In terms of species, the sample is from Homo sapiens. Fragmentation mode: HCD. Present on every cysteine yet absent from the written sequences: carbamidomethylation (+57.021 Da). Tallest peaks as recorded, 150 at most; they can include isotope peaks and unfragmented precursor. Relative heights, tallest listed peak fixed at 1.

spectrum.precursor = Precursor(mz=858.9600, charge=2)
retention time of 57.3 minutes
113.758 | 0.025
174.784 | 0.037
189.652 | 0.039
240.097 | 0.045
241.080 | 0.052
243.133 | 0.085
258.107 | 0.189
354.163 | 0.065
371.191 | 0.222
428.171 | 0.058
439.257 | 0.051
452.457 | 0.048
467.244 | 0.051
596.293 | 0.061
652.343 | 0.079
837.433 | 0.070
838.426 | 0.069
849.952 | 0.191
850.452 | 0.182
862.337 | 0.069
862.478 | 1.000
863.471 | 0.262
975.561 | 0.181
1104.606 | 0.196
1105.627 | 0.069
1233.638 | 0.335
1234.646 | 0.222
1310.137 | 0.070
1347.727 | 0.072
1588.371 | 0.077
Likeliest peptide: QELLEELPILYNSR (firm, 99%)
Modifications: none; Chemical formula: C77H125N19O25; Monoisotopic mass: 1715.9094 Da; Error: -2.3 ppm; Bond coverage: 7 of 13
Peak assignments: b2-H2O 240.097, b2-NH3 241.080, internal EL 243.133, b2 258.107, b3-NH3 354.163, b3 371.191, b4-NH3 467.244, b5-NH3 596.293, y5 652.343, b7-H2O 837.433, parent-H2O++ 849.952, parent-H2O++ isotope 850.452, y7 862.478, y8 975.561, y9 1104.606, y10 1233.638, y10 isotope 1234.646